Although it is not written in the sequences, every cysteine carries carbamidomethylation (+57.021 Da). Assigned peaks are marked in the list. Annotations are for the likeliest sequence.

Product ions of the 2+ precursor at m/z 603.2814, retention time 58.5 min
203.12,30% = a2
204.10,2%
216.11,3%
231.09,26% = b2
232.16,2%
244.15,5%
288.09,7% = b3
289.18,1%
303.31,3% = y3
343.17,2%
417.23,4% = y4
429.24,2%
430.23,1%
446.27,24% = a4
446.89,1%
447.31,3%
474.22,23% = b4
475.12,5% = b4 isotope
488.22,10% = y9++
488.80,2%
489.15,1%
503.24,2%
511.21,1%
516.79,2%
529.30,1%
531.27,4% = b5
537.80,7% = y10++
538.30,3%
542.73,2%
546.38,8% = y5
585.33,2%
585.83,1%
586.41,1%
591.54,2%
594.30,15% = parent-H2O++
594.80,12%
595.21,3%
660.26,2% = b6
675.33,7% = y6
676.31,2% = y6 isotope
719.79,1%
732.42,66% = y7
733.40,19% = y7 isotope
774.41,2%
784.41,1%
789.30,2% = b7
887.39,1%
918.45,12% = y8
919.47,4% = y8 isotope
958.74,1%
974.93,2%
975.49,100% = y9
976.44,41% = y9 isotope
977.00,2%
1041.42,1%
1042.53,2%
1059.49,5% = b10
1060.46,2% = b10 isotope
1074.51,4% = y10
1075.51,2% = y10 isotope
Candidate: MVGWGEENGVK
Probability correct: 99%
Mass error: -5.3 ppm; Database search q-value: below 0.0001; Observed mass: 1204.548 Da; Residues whose order the peaks leave open: G9-V10

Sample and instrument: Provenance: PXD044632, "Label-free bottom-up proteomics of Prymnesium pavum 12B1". The specimen is from Prymnesium parvum. Conditions of this sample: strain: 12B1; material: lyophilized cell pellet; extract: tryptic peptides (urea/SDS lysate). Peptides were generated by digestion with trypsin. These are CID spectra acquired on Orbitrap Fusion. Low-resolution MS/MS; allow 0.5 m/z on fragment masses.